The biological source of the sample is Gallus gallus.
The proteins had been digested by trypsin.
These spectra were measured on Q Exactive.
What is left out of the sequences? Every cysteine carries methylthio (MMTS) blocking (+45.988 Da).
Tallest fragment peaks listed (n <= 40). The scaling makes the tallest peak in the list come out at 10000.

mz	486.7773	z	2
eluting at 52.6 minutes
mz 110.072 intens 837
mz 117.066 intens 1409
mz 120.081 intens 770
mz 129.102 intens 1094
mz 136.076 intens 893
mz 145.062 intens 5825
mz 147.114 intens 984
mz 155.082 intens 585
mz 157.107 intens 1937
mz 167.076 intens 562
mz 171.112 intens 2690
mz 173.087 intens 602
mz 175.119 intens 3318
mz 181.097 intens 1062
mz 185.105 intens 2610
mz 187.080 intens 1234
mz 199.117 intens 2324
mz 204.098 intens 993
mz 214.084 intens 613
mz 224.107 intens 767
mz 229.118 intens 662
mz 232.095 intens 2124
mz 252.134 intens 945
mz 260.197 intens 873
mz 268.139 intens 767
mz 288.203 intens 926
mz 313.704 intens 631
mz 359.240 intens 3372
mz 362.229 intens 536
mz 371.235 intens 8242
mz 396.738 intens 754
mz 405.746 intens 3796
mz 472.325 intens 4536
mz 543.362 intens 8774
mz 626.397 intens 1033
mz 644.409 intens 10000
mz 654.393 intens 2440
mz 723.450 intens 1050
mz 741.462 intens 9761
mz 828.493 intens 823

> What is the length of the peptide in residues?
Number of residues: 10.

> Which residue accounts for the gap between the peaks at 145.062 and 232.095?
The distance between the peaks is 87.033, which fits the residue mass of serine (S), 87.032.

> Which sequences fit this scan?
SGSPTALALR - secure, 99%

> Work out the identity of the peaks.
117.066 (a2), 145.062 (b2), 157.107 (y1-H2O), 175.119 (y1), 204.098 (a3), 214.084 (b3-H2O), 232.095 (b3), 288.203 (y2), 313.704 (y6-H2O++), 359.240 (y3), 362.229 (y7-H2O++), 371.235 (y7++), 405.746 (y8-H2O++), 472.325 (y4), 543.362 (y5), 626.397 (y6-H2O), 644.409 (y6), 723.450 (y7-H2O), 741.462 (y7), 828.493 (y8)

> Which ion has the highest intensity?
What appears at m/z 644.409 is y6, namely the last 6 residues (TALALR), charge 1+.

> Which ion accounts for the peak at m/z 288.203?
You are looking at y2 at m/z 288.203, which corresponds to the last 2 residues (LR), charge 1+.

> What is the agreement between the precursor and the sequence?
The expected m/z is 486.7773, making the error +0.1 ppm.

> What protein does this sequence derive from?
Vesicle-associated membrane protein-associated protein A (VAPA, A0A8V0X9V1), residues 251 to 260.